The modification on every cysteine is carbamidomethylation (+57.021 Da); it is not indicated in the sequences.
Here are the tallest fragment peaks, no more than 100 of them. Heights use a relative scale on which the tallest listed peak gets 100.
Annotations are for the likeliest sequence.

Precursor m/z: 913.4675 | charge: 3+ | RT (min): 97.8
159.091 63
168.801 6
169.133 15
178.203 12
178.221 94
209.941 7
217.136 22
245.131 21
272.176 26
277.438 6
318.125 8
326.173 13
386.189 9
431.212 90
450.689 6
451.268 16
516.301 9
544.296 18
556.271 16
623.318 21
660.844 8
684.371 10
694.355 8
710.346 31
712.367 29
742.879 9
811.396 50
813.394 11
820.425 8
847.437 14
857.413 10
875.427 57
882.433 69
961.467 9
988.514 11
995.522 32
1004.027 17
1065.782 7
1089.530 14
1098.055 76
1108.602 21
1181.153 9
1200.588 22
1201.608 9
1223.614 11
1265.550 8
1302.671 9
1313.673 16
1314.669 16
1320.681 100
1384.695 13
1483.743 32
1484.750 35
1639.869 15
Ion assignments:
y_3 +YLR: 451.268
y_5 +GD: 623.318
y_6 +S: 710.346
y_7 +T: 811.396
y_8 +A: 882.433
y_9 +L: 995.522
y_10 +L: 1108.602
y_12 +PD: 1320.681
y_12++: 660.844
y_13 +Y: 1483.743
y_15++ +GV: 820.425
y_19++: 1098.055
b_2 +LM: 245.131
b_3 +W: 431.212
b_4 +I: 544.296
y_12-H2O: 1302.671
a_2: 217.136
a_4: 516.301
internal MW: 318.125
internal IPD: 326.173
internal PDTK[GG]: 556.271
internal PDTK[GG]GV: 712.367
immonium W: 159.091
y_13 isotope: 1484.750
Candidate sequences:
#1 LMWIPDTK[GG]GVYPDLLATSGDYLR (prob. 0.99)
PTMs: a diglycine remnant of ubiquitin on K8 | Backbone bonds with an ion: 13 of 22 | From protein: DDB1- and CUL4-associated factor 7 (DCAF7, P61962) | Protein positions: 74-96 | Taxon: Homo sapiens | Precursor neutral mass: 2737.381 Da

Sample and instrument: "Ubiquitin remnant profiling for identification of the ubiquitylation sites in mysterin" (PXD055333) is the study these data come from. The analysed material came from Homo sapiens. Sample details: strain: HEK293T; material: cells; genotype: mysterin RZ finger mutant (H4509A) overexpression; extract: K-ε-GG ubiquitin remnant peptide enrichment. The digest was prepared with trypsin. Tandem mass spectra were obtained on Orbitrap Fusion Lumos by means of HCD fragmentation.